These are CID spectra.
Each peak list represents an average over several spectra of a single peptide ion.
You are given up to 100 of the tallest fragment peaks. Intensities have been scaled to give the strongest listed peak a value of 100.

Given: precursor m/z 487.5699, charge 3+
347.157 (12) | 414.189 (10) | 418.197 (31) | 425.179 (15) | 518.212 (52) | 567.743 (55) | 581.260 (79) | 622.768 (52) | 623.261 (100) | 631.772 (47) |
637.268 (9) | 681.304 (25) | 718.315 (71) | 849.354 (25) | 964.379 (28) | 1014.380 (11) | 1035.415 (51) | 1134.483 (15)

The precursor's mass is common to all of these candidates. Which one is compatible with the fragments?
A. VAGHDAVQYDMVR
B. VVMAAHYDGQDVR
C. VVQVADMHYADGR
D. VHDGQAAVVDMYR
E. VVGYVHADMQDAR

C; VVQVADMHYADGR.

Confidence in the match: 0.99
Matched peaks: 623.261 [y11-NH3++], 581.260 [y5], 718.315 [y6], 567.743 [y10++], 622.768 [y11-H2O++], 518.212 [y9++], 1035.415 [y9], 631.772 [y11++], 418.197 [y4], 964.379 [y8], 849.354 [y7], 681.304 [y12++], 1134.483 [y10], 425.179 [y7++], 414.189 [internal-QVAD]